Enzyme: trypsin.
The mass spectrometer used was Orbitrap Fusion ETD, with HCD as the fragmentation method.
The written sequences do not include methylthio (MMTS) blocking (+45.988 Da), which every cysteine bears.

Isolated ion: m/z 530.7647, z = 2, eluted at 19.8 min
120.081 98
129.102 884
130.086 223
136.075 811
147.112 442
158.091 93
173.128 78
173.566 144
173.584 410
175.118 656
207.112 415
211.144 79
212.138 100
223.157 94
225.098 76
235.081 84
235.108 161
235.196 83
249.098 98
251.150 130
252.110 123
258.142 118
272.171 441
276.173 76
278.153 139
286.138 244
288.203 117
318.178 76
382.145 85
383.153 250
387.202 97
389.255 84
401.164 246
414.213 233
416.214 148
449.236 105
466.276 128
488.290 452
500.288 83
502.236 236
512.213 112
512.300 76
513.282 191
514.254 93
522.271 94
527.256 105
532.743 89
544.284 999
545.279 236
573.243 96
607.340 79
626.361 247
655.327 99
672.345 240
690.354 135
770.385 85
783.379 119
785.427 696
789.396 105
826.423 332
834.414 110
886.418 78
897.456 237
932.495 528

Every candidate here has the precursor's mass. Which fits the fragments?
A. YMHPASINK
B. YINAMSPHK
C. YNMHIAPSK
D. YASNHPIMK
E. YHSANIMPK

The answer is D, YASNHPIMK.

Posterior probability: 0.98
Peak annotations: y1-H2O (129.10), y1-NH3 (130.09), Y immonium (136.08), y1 (147.11), a2 (207.11), b2 (235.11), y2 (278.15), y8^2 (449.24), y4 (488.29), b5 (573.24), b7 (783.38), y7 (826.42), y8 (897.46)